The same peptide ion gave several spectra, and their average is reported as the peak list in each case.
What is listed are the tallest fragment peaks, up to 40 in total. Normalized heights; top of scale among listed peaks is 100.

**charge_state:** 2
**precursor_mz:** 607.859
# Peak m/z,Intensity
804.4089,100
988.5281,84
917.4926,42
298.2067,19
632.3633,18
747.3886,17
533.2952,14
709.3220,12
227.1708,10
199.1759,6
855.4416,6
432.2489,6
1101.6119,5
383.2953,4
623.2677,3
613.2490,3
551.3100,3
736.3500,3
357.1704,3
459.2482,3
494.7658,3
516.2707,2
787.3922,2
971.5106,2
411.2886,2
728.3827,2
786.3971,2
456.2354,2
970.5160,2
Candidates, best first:
- IIAIGDVTGSIR (99%)
Modified residues: none; Chemical formula: C53H95N15O17; Order not fixed by the main ion series: G9-R12
Peaks accounted for: 199.1759: a2 | 227.1708: b2 | 298.2067: b3 | 357.1704: int(AIGD) | 383.2953: a4 | 411.2886: b4 | 432.2489: y4 | 459.2482: y9^2 | 494.7658: y10^2 | 516.2707: y5-17 | 533.2952: y5 | 551.3100: y11^2 | 632.3633: y6 | 747.3886: y7 | 786.3971: y8-18 | 787.3922: y8-17 | 804.4089: y8 | 917.4926: y9 | 970.5160: y10-18 | 971.5106: y10-17 | 988.5281: y10 | 1101.6119: y11

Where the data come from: The sample was prepared from Zea mays. Ions fragmented via CID.